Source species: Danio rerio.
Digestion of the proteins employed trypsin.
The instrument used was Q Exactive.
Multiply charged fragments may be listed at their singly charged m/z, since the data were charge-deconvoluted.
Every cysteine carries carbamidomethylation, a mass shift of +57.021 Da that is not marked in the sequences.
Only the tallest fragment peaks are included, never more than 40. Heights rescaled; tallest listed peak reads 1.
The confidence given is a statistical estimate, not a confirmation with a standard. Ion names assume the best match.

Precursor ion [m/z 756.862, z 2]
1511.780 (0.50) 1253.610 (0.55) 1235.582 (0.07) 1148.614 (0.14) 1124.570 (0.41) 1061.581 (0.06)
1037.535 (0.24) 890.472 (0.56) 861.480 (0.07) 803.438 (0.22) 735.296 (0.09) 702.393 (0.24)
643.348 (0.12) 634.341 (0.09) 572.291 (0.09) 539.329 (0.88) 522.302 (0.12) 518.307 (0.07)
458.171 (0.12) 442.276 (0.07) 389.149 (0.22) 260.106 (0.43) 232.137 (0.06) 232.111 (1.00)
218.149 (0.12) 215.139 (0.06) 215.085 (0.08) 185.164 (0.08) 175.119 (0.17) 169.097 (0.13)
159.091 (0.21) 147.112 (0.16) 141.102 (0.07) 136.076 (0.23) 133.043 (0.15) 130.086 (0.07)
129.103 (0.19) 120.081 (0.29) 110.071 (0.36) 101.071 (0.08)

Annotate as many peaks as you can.
120.081 immonium F, 133.043 a1, 136.076 immonium Y, 175.119 y1, 232.111 a2, 232.137 y2, 260.106 b2, 389.149 b3, 442.276 y4, 458.171 b4-H2O, 522.302 y5-NH3, 539.329 y5, 702.393 y6, 803.438 y7, 890.472 y8, 1037.535 y9, 1124.570 y10, 1253.610 y11

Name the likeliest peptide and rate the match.
#1 CVESFSTYPPLGR	0.99

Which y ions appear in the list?
y1, y2, y4, y5, y6, y7, y8, y9, y10 and y11.